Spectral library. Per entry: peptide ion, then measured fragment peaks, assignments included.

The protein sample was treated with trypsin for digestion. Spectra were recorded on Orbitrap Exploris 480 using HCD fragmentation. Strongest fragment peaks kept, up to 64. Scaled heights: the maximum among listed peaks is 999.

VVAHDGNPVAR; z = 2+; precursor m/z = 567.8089
110.072/369 Imm-H,
111.823/38,
129.103/89,
166.062/57,
171.150/442 a2,
175.120/107 y1,
181.110/109,
192.078/84,
199.146/321 b2,
209.104/242,
219.151/48,
246.159/55 y2,
253.095/88,
286.973/48,
353.671/41,
380.251/80,
407.244/70 b4,
424.722/75,
433.219/316 y8(2+),
433.721/999,
442.279/162 y4,
451.722/137,
468.739/224 y9(2+),
469.240/912,
469.322/48,
518.774/284,
522.275/59 b5,
523.277/64,
550.253/80,
551.278/49,
559.798/52,
600.769/45,
613.343/308 y6,
614.345/392,
693.330/53 b7,
694.337/81,
728.372/436 y7,
729.374/853,
865.435/116 y8,
866.433/356,
891.427/99,
936.467/118 y9,
937.259/53,
937.477/684
Reliability: 0.99

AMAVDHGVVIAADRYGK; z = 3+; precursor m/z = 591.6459
104.053/98 Imm-M,
110.072/156 Imm-H,
120.082/113,
127.087/644,
129.103/348 y1-H2O,
130.087/94 y1-NH3,
136.077/125 Imm-Y,
143.119/184,
147.114/118 y1,
157.135/122,
159.078/172 int AD-CO,
175.091/684 a2,
175.121/92,
187.073/141 int AD,
203.086/476 b2,
251.105/66,
274.124/179 b3,
302.099/97,
377.192/155,
390.707/167 y7(2+),
409.188/122 int VDHG,
423.200/65 int AVDH,
447.247/200 y8(2+),
480.224/67,
508.256/115,
523.304/123 y4,
524.291/121,
524.620/175,
551.298/89,
568.305/114 b12(2+),
579.296/201,
582.310/61,
582.788/144,
625.281/65 b6,
627.388/180,
638.328/198 y5,
643.363/280 y12(2+),
652.310/75,
678.360/182,
682.305/87 b7,
692.361/81 y13-NH3(2+),
698.425/136,
700.872/237 y13(2+),
709.367/582 y6,
712.868/68,
717.240/113,
721.880/69,
722.376/69,
750.406/218 y14(2+),
765.388/95,
776.916/76 y15-H2O(2+),
780.403/999 y7,
781.386/627,
785.924/979 y15(2+),
809.411/110,
851.439/95 y16(2+),
851.951/111,
880.448/544 b9,
893.489/418 y8,
916.453/108,
917.444/83,
992.560/300 y9,
995.334/99,
1148.655/178 y11
Reliability: 0.99

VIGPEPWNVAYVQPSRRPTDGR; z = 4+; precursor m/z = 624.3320
102.056/47 Imm-E,
120.082/64,
127.087/177 int GP-CO,
129.103/72,
136.077/41 Imm-Y,
155.082/216 int GP,
175.121/47 y1,
185.166/537 a2,
199.109/53 int PT,
201.125/43,
213.161/141 b2,
227.104/100 int PE,
232.142/232 y2,
256.133/38,
270.185/36 b3,
274.189/151,
284.126/134 int GPE,
398.183/44 int PWN,
500.515/176,
500.765/216,
501.605/43 y13(3+),
534.624/58 y14(3+),
557.040/59 y19(4+),
557.295/51 y19(4+)+i,
571.797/36,
572.643/68 y15(3+),
602.065/47,
634.329/36,
634.667/79 y16(3+),
635.339/76,
661.348/79,
667.019/999 y17(3+),
704.031/95,
704.359/143,
707.383/48 y12-H2O(2+),
708.375/38,
710.032/86 y18(3+),
710.365/148 y18(3+)+i,
716.388/37 y12(2+),
742.384/97 y19(3+),
751.906/85 y13(2+),
755.369/36,
755.724/76,
756.384/56,
761.391/690 y20(3+),
762.738/58,
792.935/43,
799.097/44 y21(3+),
799.415/37,
801.434/48 y14(2+),
801.937/71 y14(2+)+i,
849.954/83 y15-NH3(2+),
858.450/107 y15(2+),
871.381/53,
884.455/67,
922.480/36,
951.503/58 y16(2+),
975.607/158,
991.020/82 y17-H2O(2+),
991.514/116 y17-NH3(2+),
1000.023/216 y17(2+),
1026.010/102,
1026.528/90,
1065.048/47
Reliability: 0.99

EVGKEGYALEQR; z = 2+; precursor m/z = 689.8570
114.424/20,
127.087/20,
127.688/21,
129.103/360,
136.076/42 Imm-Y,
143.119/71,
158.093/30 y1-NH3,
175.120/151 y1,
183.114/38,
186.125/437 int GK,
187.145/31,
201.125/249 a2,
211.109/50 b2-H2O,
229.119/50 b2,
240.137/28,
256.206/34,
274.190/37,
278.596/21,
280.510/21,
285.195/23 int VGK,
286.159/20,
297.160/28 int GKE-H2O,
303.180/149 y2,
315.169/33 int GKE,
386.246/27,
396.226/55 b4-H2O,
414.238/56 b4,
432.224/88 y3,
457.294/30,
507.261/69,
515.294/27,
525.269/175 b5-H2O,
535.257/25,
543.283/79 b5,
545.303/112 y4,
547.290/83 y9(2+),
575.800/361 y10(2+),
589.755/107,
590.272/35,
616.344/270 y5,
616.826/25 y11-NH3(2+),
625.334/112 y11(2+),
626.365/151,
671.848/63,
672.338/129,
680.854/999 prec-H2O(2+),
745.355/26 b7-H2O,
779.412/144 y6,
836.431/682 y7,
947.474/70,
965.222/33,
965.474/689 y8,
1032.287/29,
1093.572/59 y9,
1150.582/256 y10
Reliability: 0.99